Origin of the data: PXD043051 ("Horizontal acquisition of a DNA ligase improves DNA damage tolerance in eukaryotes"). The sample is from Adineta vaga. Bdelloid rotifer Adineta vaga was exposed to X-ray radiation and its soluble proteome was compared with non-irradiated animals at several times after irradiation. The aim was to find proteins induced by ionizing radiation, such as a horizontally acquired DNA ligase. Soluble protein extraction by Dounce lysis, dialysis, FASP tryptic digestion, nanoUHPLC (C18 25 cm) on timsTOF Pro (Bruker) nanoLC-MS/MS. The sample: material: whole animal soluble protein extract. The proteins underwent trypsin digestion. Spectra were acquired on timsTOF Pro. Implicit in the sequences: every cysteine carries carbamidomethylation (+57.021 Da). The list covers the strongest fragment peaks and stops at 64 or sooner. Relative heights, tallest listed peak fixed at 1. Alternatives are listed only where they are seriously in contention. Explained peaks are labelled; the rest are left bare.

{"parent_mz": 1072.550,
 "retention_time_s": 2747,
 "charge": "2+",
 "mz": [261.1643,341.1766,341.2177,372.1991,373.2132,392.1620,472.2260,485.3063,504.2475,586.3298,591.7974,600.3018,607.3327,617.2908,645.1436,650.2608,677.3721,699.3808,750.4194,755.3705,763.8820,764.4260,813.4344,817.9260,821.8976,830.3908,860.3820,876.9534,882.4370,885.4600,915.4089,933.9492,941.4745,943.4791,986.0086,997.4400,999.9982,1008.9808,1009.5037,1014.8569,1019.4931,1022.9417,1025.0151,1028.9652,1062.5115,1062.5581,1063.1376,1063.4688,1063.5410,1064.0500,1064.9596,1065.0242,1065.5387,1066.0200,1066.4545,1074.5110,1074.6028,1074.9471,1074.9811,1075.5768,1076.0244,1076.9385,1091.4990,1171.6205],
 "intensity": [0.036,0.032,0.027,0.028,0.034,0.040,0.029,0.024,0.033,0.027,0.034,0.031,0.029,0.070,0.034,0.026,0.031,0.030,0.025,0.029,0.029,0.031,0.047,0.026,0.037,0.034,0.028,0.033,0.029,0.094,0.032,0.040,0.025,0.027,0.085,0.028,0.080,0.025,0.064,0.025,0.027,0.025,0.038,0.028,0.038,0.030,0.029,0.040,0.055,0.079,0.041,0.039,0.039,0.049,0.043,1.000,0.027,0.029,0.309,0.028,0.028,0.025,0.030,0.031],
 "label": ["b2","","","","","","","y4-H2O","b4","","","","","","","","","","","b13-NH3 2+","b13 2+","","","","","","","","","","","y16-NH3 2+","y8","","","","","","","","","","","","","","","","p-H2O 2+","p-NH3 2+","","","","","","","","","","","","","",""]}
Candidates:
- IFDQVEEITKEHGDEVKK, probability 60%
- something unlisted, probability 40%
Neutral mass: 2143.085 Da